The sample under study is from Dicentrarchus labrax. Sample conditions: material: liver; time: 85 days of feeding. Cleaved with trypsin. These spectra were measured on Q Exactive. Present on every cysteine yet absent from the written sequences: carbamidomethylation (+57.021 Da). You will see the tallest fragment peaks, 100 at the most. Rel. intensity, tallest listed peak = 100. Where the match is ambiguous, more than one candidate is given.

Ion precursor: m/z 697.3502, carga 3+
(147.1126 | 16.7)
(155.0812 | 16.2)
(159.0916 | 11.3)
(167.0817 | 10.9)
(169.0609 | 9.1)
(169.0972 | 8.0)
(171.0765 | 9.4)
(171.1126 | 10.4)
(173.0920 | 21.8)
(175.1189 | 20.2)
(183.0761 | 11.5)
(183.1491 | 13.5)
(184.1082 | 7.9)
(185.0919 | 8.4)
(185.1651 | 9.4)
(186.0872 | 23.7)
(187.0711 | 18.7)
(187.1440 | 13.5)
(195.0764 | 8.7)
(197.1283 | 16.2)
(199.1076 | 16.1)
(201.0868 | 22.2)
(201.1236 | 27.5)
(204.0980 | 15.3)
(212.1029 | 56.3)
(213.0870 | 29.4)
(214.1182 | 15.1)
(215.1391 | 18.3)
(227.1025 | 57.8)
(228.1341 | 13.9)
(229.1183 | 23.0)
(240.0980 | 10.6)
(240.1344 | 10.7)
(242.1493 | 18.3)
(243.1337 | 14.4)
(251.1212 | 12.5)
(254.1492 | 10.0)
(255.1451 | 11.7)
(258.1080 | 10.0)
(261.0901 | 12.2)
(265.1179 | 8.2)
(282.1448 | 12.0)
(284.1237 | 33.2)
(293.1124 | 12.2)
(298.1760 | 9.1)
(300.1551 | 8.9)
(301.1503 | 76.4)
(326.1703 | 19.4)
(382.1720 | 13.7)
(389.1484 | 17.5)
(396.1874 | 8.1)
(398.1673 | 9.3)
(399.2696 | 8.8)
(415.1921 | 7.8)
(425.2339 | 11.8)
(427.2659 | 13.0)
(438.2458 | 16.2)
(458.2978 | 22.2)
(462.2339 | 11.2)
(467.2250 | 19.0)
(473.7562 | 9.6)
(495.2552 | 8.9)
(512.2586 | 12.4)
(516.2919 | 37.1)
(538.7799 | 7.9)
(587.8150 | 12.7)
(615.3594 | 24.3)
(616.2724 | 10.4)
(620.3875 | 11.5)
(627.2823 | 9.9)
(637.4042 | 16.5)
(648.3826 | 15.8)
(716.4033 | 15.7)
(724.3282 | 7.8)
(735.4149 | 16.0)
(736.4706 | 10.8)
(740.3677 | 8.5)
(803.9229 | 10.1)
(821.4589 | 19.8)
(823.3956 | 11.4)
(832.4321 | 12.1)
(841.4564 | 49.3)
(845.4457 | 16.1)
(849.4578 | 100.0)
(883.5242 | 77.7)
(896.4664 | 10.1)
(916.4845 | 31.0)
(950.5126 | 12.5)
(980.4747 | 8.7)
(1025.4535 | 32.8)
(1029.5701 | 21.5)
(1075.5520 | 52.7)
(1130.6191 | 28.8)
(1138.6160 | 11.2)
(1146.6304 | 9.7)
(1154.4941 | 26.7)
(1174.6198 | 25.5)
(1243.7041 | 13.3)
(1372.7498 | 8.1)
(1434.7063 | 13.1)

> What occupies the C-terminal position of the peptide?
Alanine, i.e. A.

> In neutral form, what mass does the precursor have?
Evaluating 3 × (m/z − 1.00728) gives 2089.029 Da.

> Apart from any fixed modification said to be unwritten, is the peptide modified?
No, none to report.

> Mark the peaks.
204.0980 y2 +NA, 301.1503 y3 +P, 415.1921 y4 +N, 438.2458 b4, 648.3826 b6 +PI, 735.4149 b7 +S, 849.4578 b8 +N, 425.2339 b8^2, 473.7562 b9^2 +P, 1075.5520 b10 +E, 1174.6198 b11 +V, 587.8150 b11^2, 1434.7063 b13 +ME, 186.0872 y2-18, 187.0711 y2-17, 284.1237 y3-17, 398.1673 y4-17, 832.4321 b8-17, 620.3875 a6, 821.4589 a8, 1146.6304 a11, 282.1448 internal PPS, 298.1760 internal SPI, 326.1703 internal PEV, 389.1484 internal MEQ

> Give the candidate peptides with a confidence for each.
RPPSPISNPEVMEQLNPNA
Probability correct: 99%

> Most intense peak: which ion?
That peak, m/z 849.4578, is b8: the first 8 residues (RPPSPISN), charge 1+.

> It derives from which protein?
Ig-like domain-containing protein (A0A8C4I9A9), residues 340 to 358 (not unique: other genes encoding it, 1).